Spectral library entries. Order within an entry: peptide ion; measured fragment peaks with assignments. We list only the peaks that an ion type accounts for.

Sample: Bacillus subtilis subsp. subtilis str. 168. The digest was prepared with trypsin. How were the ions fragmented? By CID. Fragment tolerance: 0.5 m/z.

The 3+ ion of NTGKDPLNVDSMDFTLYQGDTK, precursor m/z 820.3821
420.3 21 y4
548.3 23 y5
711.4 100 y6
759.1 38 b14-H2O++
767.8 54 b14++
840.5 24 b8
866.3 57 b16-H2O++
874.9 41 b16++
925.5 45 y8
1020.6 56 b18++
1049.3 23 b19++
1055.6 21 y9-NH3
1072.5 22 y9
1106.9 38 b20++
1122.9 25 y20++
1157.1 22 b21++
1187.7 32 y10
Conf.: very high